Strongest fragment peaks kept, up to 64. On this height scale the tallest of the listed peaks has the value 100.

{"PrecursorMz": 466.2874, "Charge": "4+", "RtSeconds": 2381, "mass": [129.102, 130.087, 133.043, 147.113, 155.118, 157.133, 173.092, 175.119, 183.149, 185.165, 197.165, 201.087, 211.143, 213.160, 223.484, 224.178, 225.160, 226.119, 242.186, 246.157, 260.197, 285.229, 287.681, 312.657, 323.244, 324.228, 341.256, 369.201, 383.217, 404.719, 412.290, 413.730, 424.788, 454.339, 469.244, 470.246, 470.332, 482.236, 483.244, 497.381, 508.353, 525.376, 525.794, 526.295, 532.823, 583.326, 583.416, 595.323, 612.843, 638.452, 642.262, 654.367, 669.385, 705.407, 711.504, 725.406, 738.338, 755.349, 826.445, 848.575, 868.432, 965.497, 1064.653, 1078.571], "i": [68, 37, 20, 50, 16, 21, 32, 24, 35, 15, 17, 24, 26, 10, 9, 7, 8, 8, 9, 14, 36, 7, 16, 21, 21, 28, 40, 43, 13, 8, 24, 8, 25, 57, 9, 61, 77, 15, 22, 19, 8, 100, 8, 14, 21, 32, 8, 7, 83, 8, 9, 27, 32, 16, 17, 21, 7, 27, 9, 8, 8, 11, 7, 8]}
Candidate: KLVIALC(cam)SEHKIPLIK (0.99)
Mods: carbamidomethylation on C7
Formula: C86H152N22O21S
Cleavages seen: 12 of 15
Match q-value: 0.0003
Protein match: 40S ribosomal protein S12 (BJF96_g9969, A0A2J8D1Z1)
Position in protein: 79-94
Taxon: Verticillium dahliae
Order not shown by the fragments: K1-L2, S8-E9, P13-L14
Assigned peaks: 129.102 is y1-18; 130.087 is y1-17; 133.043 is imm(C(cam)); 147.113 is y1; 183.149 is IP-28 internal; 185.165 is LV-28 internal; 211.143 is IP internal; 213.160 is LV internal; 224.178 is b2-18; 225.160 is b2-17; 242.186 is b2; 260.197 is y2; 323.244 is b3-18; 324.228 is b3-17; 341.256 is b3; 424.788 is y7^2+; 454.339 is b4; 470.332 is y4; 482.236 is SEHK internal; 497.381 is a5; 508.353 is b5-17; 525.376 is b5; 532.823 is y9^2+; 583.416 is y5; 612.843 is y10^2+; 638.452 is b6; 669.385 is y11^2+; 711.504 is y6; 848.575 is y7; 1064.653 is y9

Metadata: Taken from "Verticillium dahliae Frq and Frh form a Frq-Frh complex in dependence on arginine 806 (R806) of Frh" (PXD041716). Sample source (organism): Verticillium dahliae JR2. Experimental condition: strain: JR2; material: mycelium; medium: simulated xylem medium (liquid); time: 2 days. The protein sample was treated with trypsin for digestion. The instrument was Q Exactive HF, and the fragmentation method was HCD.